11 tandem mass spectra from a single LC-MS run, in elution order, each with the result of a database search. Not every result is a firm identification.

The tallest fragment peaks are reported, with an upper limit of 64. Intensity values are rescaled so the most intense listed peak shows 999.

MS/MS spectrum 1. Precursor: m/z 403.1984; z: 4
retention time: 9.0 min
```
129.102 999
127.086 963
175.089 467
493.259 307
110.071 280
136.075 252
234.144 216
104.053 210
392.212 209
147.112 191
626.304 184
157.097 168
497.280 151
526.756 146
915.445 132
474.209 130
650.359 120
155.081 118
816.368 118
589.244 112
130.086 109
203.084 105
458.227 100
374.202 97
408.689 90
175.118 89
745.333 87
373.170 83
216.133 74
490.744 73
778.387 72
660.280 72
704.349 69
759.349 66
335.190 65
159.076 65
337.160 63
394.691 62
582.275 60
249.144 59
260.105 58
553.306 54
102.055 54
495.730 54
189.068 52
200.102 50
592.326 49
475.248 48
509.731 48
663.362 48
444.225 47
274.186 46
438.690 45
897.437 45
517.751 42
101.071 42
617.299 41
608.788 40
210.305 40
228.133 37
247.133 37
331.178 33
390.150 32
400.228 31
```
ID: not identified

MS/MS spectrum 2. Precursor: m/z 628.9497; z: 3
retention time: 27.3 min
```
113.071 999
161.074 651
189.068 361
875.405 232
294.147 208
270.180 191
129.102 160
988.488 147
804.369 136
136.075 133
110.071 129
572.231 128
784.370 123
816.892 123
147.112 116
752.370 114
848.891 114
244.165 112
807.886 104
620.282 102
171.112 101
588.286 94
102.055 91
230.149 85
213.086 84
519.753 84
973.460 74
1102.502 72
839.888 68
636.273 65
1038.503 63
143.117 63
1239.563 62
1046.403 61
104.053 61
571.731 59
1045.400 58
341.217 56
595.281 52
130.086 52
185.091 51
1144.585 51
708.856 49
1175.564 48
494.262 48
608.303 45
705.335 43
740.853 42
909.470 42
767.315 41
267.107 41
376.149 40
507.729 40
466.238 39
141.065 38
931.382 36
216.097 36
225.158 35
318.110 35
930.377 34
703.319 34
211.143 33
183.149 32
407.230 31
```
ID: GMESAGIHETTYNSIM(ox)K - confident
PTMs: oxidation on M16 | Theoretical neutral mass: 1883.8393 Da | Error: -6.4 ppm | Protein: Actin, cytoplasmic-like (LOC116305986, A0A6P8IXP3)
Annotated peaks:
147.112 y1
294.147 y2
407.230 y3
494.262 y4
608.303 y5
973.460 y8
1102.502 y9
1239.563 y10
620.282 y10++
705.335 y12++
740.853 y13++
784.370 y14++
848.891 y15++
189.068 b2
318.110 b3
129.102 y1-H2O
130.086 y1-NH3
230.149 y2-CH4SO
1038.503 y9-CH4SO
1175.564 y10-CH4SO
588.286 y10-CH4SO++
708.856 y13-CH4SO++
752.370 y14-CH4SO++
816.892 y15-CH4SO++
839.888 y15-H2O++
161.074 a2
216.097 internal SAG
102.055 E immonium
104.053 M immonium
110.071 H immonium
136.075 Y immonium

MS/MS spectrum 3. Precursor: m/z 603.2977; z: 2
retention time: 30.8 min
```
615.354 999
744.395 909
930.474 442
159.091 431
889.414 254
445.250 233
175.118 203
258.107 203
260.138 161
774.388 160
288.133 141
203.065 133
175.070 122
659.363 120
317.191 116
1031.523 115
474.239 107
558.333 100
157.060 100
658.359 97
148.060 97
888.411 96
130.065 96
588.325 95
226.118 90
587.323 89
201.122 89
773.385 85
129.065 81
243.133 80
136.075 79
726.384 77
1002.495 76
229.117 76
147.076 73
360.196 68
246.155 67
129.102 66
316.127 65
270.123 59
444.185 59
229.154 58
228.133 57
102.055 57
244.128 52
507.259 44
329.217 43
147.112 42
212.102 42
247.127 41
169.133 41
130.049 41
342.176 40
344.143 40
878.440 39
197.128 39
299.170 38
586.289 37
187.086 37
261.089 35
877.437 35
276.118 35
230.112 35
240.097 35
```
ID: SSTWEGIQAAR - confident
PTMs: none | Theoretical neutral mass: 1204.5836 Da | Error: -2.3 ppm | Protein: Transaldolase (LOC116300238, A0A6P8IA19)
Annotated peaks:
175.118 y1
246.155 y2
317.191 y3
445.250 y4
558.333 y5
615.354 y6
744.395 y7
930.474 y8
1031.523 y9
175.070 b2
276.118 b3
726.384 y7-H2O
507.259 y9-H2O++
157.060 b2-H2O
258.107 b3-H2O
444.185 b4-H2O
147.076 a2
260.138 internal TW-CO
270.123 internal TW-H2O
288.133 internal TW
299.170 internal GIQ
316.127 internal WE
102.055 E immonium
159.091 W immonium

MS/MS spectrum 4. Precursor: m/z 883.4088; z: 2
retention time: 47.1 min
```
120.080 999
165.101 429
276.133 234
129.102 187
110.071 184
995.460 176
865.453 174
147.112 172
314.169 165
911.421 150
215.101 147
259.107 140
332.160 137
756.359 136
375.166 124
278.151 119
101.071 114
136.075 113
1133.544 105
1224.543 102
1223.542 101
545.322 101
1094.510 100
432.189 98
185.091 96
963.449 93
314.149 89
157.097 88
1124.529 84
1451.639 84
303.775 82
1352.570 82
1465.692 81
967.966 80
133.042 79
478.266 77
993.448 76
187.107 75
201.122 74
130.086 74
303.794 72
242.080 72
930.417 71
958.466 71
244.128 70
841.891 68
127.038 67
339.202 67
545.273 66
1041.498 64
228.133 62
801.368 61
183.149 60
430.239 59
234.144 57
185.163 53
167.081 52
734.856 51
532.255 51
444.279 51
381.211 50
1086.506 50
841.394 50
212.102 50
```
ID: DVVVEETMEDIDKDK with an M+1 precursor - confident
PTMs: none | Theoretical neutral mass: 1763.8135 Da | Protein: Reticulocalbin-3 (LOC116296008, A0A6P8HWS6)
Annotated peaks:
147.112 y1
993.448 y8
1094.510 y9
1223.542 y10
1352.570 y11
1451.639 y12
215.101 b2
314.169 b3
129.102 y1-H2O
130.086 y1-NH3
244.128 y2-H2O
187.107 a2
1224.543 y10 isotope

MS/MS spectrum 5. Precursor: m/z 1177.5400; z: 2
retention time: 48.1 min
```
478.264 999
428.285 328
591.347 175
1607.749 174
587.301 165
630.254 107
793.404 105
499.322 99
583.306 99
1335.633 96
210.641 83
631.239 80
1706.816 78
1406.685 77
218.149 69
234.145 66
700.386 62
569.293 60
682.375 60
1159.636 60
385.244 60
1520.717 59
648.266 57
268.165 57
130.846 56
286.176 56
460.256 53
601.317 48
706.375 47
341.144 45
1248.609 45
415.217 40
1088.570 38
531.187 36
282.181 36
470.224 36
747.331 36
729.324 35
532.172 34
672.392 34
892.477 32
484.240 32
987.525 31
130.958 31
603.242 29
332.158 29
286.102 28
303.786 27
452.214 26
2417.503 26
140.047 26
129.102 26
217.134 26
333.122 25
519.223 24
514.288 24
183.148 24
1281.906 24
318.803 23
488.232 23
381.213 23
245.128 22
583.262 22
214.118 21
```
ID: ESSMNVVSNASC(cam)TTNC(cam)LAPIAK - confident
PTMs: carbamidomethylation on C12 and carbamidomethylation on C16 | Theoretical neutral mass: 2353.0712 Da | Error: -2.5 ppm | Protein: Glyceraldehyde-3-phosphate dehydrogenase (LOC116300146, A0A6P8I9T7)
Annotated peaks:
218.149 y2
428.285 y4
499.322 y5
987.525 y9
1088.570 y10
1248.609 y11
1335.633 y12
1406.685 y13
1520.717 y14
1607.749 y15
1706.816 y16
648.266 b6
747.331 b7
129.102 y1-H2O
286.102 b3-H2O
531.187 b5-H2O
532.172 b5-NH3
630.254 b6-H2O
631.239 b6-NH3
729.324 b7-H2O
268.165 internal VVS-H2O
282.181 internal LAP
286.176 internal VVS
333.122 internal SMN

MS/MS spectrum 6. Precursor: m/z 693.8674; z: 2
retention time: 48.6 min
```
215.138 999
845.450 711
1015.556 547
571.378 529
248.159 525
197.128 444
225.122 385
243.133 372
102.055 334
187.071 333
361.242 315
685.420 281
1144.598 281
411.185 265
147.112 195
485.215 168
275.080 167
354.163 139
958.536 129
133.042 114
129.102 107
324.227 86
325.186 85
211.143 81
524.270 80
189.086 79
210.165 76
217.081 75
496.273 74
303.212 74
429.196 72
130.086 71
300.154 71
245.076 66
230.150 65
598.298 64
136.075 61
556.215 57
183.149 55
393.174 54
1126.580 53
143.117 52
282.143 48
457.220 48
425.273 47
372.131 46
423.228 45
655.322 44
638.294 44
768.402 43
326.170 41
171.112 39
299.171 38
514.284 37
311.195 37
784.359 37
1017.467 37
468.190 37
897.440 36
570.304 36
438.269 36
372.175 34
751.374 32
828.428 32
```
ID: ELEGVC(pam)NPIITK - likely
Annotated peaks:
147.112 y1
248.159 y2
361.242 y3
571.378 y5
685.420 y6
958.536 y8
1015.556 y9
1144.598 y10
243.133 b2
372.175 b3
429.196 b4
129.102 y1-H2O
130.086 y1-NH3
230.150 y2-H2O
1126.580 y10-H2O
225.122 b2-H2O
354.163 b3-H2O
411.185 b4-H2O
102.055 a1
215.138 a2
183.149 internal PI-CO
187.071 internal EG
211.143 internal PI
282.143 internal LEG-H2O
300.154 internal LEG
324.227 internal PII
325.186 internal NPI
425.273 internal PIIT
438.269 internal NPII
485.215 internal VC(pam)NP

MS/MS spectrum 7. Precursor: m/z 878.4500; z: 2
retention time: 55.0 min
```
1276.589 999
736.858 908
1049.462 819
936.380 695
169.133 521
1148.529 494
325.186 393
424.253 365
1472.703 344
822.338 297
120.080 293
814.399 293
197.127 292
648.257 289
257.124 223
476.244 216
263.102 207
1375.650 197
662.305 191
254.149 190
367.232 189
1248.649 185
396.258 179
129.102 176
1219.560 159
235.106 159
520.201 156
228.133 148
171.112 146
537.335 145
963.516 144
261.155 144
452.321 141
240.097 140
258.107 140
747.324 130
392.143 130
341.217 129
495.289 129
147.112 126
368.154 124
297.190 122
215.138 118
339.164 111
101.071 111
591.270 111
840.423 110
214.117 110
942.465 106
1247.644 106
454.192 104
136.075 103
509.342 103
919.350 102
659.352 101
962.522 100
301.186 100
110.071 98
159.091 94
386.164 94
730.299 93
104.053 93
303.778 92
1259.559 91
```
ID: LGLPVGAVINC(cam)ADNTGGK - confident
PTMs: carbamidomethylation on C11 | Theoretical neutral mass: 1754.8985 Da | Error: -7.4 ppm | Protein: Large ribosomal subunit protein uL14 (LOC116295442, A0A6P8HUQ6)
Annotated peaks:
147.112 y1
261.155 y3
476.244 y5
591.270 y6
662.305 y7
822.338 y8
936.380 y9
1049.462 y10
1148.529 y11
1219.560 y12
1276.589 y13
1375.650 y14
1472.703 y15
736.858 y15++
171.112 b2
537.335 b6
129.102 y1-H2O
919.350 y9-NH3
1259.559 y13-NH3
509.342 a6
169.133 internal PV-CO
197.127 internal PV
228.133 internal IN
254.149 internal PVG
325.186 internal PVGA
341.217 internal GAVI
367.232 internal GLPV
424.253 internal PVGAV

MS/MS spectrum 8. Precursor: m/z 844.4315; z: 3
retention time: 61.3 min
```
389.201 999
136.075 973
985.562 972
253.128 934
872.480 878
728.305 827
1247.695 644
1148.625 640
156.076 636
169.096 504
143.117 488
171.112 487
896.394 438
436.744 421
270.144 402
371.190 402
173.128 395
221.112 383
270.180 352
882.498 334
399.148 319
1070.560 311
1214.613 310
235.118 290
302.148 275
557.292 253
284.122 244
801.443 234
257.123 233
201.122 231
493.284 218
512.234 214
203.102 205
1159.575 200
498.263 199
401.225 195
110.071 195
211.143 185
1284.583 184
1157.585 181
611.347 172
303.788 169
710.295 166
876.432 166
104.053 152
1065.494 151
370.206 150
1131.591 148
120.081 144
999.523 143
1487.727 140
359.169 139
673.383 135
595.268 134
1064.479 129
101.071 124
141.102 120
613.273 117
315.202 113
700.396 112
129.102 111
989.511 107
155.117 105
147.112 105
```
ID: KGSITSVQAIYVPADDLTDPAPATT - probable
PTMs: none | Theoretical neutral mass: 2530.2803 Da | Error: -3.0 ppm | Protein: ATP synthase subunit beta (LOC116305101, A0A6P8IV21)
Annotated peaks:
221.112 y2
389.201 y4
557.292 y6
1284.583 y13
673.383 b7
801.443 b8
401.225 b8++
872.480 b9
436.744 b9++
985.562 b10
493.284 b10++
1148.625 b11
1247.695 b12
203.102 y2-H2O
371.190 y4-H2O
169.096 b2-NH3
1131.591 b11-NH3
173.128 internal SI-CO
201.122 internal SI
270.144 internal PAT
284.122 internal PAD
399.148 internal PADD
512.234 internal PADDL
101.071 Q immonium
136.075 Y immonium

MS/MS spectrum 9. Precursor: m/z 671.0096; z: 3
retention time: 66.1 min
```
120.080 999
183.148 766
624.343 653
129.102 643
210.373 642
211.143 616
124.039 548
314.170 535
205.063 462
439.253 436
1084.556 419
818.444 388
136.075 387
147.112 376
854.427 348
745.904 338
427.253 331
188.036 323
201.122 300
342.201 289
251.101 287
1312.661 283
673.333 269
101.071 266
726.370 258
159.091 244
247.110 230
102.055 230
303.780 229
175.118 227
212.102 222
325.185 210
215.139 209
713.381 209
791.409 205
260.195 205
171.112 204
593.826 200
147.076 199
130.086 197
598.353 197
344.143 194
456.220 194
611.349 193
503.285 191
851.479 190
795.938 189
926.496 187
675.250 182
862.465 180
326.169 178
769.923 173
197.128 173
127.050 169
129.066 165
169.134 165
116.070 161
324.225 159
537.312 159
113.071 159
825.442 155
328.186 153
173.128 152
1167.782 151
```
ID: GM(ox)GNPLLDISATVDHDVLK - confident
PTMs: oxidation on M2 | Theoretical neutral mass: 2010.0092 Da | Error: -1.1 ppm | Protein: Adenosine kinase (LOC116298541, A0A6P8IBL1)
Annotated peaks:
147.112 y1
260.195 y2
611.349 y5
726.370 y6
825.442 y7
926.496 y8
1084.556 y10
1312.661 y12
713.381 y13++
769.923 y14++
818.444 y15++
205.063 b2
129.102 y1-H2O
130.086 y1-NH3

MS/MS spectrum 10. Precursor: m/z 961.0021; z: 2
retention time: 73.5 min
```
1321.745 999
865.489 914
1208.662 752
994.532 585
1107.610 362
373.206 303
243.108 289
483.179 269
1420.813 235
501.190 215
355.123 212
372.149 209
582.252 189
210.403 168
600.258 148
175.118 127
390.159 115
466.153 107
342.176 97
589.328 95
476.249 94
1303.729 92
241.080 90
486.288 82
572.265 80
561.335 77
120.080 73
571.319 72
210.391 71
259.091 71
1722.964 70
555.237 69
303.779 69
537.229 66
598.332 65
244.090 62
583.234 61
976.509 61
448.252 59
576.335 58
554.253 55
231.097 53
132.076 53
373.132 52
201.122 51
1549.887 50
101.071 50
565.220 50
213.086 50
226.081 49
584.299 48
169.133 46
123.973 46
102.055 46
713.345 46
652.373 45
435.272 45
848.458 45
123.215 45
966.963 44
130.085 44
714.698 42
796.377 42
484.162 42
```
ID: EENQVLTIEPGIYFIR - confident
PTMs: none | Theoretical neutral mass: 1919.9993 Da | Error: -5.0 ppm | Protein: Xaa-Pro dipeptidase (LOC116293104, A0A6P8HKP6)
Annotated peaks:
175.118 y1
435.272 y3
598.332 y4
865.489 y7
994.532 y8
1107.610 y9
1208.662 y10
1321.745 y11
1420.813 y12
259.091 b2
373.132 b3
501.190 b4
600.258 b5
713.345 b6
848.458 y7-NH3
1303.729 y11-H2O
652.373 y11-H2O++
241.080 b2-H2O
355.123 b3-H2O
483.179 b4-H2O
484.162 b4-NH3
582.252 b5-H2O
583.234 b5-NH3
796.377 b7-H2O
102.055 a1
231.097 a2
572.265 a5
226.081 internal EN-H2O
243.108 internal NQ
244.090 internal EN
342.176 internal NQV
372.149 internal ENQ
101.071 Q immonium
120.080 F immonium

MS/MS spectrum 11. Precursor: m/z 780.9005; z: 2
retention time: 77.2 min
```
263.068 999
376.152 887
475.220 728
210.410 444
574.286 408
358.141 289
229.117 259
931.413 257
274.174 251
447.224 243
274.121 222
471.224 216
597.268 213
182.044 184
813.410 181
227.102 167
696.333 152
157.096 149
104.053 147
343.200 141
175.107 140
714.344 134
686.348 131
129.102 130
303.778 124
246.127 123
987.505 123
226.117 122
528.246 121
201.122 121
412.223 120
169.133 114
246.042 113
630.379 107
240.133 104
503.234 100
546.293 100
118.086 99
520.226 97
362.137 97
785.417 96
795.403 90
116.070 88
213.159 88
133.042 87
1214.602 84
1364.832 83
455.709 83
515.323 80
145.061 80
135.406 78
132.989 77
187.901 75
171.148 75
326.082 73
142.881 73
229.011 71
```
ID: DM(ox)IVVPEMIGSVVGV - confident
PTMs: oxidation on M2 | Theoretical neutral mass: 1559.7939 Da | Error: -4.8 ppm | Protein: 40S ribosomal protein S15 (LOC116302213, A0A6P8IK54)
Annotated peaks:
118.086 y1
175.107 y2
274.174 y3
630.379 y7
987.505 y10
263.068 b2
376.152 b3
475.220 b4
574.286 b5
931.413 b8
157.096 y2-H2O
358.141 b3-H2O
447.224 a4
546.293 a5
145.061 internal GS
213.159 internal IV
227.102 internal PE
471.224 internal PEMI
528.246 internal PEMIG
104.053 M immonium

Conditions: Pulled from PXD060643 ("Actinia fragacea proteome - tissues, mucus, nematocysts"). Taxon: Actinia fragacea. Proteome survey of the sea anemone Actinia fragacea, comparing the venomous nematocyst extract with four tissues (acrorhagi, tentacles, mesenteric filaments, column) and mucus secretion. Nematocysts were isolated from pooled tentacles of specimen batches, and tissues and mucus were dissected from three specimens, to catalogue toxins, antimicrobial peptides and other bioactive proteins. The sample: extract: SDT buffer protein extract, trypsin digest. Cleavage enzyme: trypsin. Note that the data were acquired on Q Exactive HF with HCD fragmentation.